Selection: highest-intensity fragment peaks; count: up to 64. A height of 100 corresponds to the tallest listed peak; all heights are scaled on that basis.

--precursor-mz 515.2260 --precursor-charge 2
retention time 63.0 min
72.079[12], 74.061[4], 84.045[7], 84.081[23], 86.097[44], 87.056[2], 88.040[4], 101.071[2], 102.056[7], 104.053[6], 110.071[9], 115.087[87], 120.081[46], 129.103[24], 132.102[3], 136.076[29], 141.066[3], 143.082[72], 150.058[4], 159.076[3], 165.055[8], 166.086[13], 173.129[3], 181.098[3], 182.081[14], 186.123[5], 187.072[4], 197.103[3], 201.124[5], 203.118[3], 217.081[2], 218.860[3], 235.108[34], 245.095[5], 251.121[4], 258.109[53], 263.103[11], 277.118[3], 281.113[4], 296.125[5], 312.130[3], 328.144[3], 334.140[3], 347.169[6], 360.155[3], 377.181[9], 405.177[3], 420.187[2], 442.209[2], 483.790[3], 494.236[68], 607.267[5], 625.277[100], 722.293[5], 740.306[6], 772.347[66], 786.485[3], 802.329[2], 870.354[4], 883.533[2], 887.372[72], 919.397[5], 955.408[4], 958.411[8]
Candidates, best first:
#1 AADFMGRDF, probability 99%
Modified residues: none | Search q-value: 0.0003 | Protein: Semaphorin-3A (SEMA3A, Q14563) | Order not fixed by the main ion series: G6-R7
Fragment ions: 625.28 y5, 115.09 a2, 143.08 b2, 887.37 y7, 494.24 y4, 772.35 y6, 258.11 b3, 120.08 F immonium, 166.09 y1, 263.10 y2-H2O, 377.18 a4, 958.41 y8, 104.05 M immonium, 607.27 y5-H2O, 870.35 y7-NH3, 187.07 internal AD, 281.11 y2, 88.04 D immonium, 334.14 internal ADF, 405.18 b4, 159.08 internal AD-CO, 420.19 y3-NH3

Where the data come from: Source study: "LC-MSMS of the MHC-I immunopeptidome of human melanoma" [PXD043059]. The biological material was derived from Homo sapiens. Conditions of this sample: extract: MHC class I immunoprecipitated peptides. Measurement was carried out with no protease digestion. Run on orbitrap.